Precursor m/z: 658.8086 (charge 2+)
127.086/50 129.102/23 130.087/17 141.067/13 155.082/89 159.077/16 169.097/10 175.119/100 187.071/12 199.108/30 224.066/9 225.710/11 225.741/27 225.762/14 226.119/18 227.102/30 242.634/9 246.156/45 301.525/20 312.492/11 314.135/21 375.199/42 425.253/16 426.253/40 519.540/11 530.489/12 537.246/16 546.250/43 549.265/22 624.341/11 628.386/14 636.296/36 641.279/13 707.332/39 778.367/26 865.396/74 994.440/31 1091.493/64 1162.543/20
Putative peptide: GPAPESAASTASDR
Match probability: 99%
Theoretical neutral mass: 1315.6004 Da
Mass error: +1.7 ppm
Intensity explained: 68%
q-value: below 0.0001
Neutral mass: 1315.603 Da
Peak annotations:
127.086,a2
141.067,int(SA-H2O)
155.082,b2
159.077,int(SA)
169.097,int(PA)
175.119,y1
199.108,int(PE-CO)
226.119,b3
227.102,int(PE)
314.135,int(PES)
537.246,y11-H2O++
546.250,y11++
549.265,y5
636.296,y6
707.332,y7
778.367,y8
865.396,y9
994.440,y10
1091.493,y11
1162.543,y12

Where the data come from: Sampled organism(s): Streptomyces peucetius subsp. caesius. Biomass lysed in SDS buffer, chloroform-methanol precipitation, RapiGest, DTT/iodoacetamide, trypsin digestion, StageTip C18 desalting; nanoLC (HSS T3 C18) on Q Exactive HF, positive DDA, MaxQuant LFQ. The proteins had been digested by trypsin. MS/MS on Q Exactive HF, fragmentation by HCD.